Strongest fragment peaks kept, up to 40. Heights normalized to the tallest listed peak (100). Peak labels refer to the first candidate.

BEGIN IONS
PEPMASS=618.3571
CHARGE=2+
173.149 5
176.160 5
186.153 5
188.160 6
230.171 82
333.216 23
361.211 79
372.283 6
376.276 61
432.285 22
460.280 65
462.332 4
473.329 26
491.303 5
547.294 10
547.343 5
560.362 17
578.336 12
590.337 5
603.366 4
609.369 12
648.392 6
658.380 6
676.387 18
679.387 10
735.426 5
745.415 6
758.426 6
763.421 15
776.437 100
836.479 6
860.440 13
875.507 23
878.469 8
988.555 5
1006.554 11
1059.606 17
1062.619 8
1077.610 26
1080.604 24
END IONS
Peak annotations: cleaved tag at 230.171; a1 at 333.216; b1 at 361.211; y1 at 376.276; a2 at 432.285; b2 at 460.280; y2 at 491.303; y3 at 578.336; b4 at 658.380; y4 at 679.387; b5 at 745.415; y5-H2O at 758.426; y5 at 776.437; b6 at 860.440; y6 at 875.507
Peptide: (+229.16)-MVPTSDK(+229.16) (99%)
Molecular formula: C48[13C]8H96N10[15N]2O16S
Error: -0.0 ppm
Share of listed intensity explained: 66%
Bond coverage: 6 of 6
Source protein: Elongation factor 2 (EEF2, A0A8C0MEW3)
Location: 401-407

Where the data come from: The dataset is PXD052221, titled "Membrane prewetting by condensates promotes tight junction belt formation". Material from Canis lupus familiaris was analysed. Recorded for this sample: strain: MDCK-II. Digestion enzyme: trypsin. Run on Orbitrap Fusion Lumos.